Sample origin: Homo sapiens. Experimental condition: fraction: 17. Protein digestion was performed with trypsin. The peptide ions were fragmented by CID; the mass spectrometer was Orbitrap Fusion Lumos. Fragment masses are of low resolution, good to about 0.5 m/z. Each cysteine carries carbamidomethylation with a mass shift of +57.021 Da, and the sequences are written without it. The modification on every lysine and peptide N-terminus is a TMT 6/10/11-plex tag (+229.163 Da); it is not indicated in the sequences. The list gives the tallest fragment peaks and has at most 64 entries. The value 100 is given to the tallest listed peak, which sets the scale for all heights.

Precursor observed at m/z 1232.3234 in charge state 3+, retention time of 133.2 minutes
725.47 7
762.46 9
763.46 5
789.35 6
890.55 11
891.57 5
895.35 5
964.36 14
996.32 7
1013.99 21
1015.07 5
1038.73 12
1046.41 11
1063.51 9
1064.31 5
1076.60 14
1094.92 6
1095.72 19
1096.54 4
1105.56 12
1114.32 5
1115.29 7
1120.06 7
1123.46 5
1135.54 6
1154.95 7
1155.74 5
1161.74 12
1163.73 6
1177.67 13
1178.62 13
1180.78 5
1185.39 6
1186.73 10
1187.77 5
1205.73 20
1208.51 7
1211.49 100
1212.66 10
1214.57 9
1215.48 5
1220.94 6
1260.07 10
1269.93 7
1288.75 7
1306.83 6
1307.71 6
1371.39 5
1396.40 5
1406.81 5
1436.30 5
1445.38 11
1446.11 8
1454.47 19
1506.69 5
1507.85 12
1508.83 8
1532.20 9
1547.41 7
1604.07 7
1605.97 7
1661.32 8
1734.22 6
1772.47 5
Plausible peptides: {"M(ox)LLADQGQSWKEEVVTVETWQEGSLK": 0.90}
PTMs: oxidation on M1
Molecular formula: C156[13C]12H267N36[15N]3O51S
Intensity explained: 18%
Bonds covered: 10 of 25
Source protein: Glutathione S-transferase P (GSTP1, P09211)
Protein positions: 20-45
Organism: Homo sapiens
Residues the ladder does not order: M1-D5, Q6-E13, T16-V17, G23-K26
Assignments:
  762.46 y5
  890.55 y6
  1076.60 y7
  1177.67 y8
  1306.83 y9
  1506.69 y11
  1605.97 y12
  789.35 b5
  996.32 b13++
  1260.07 b18++
  1532.20 b22++
  763.46 y5 iso1
  891.57 y6 iso1
  1307.71 y9 iso1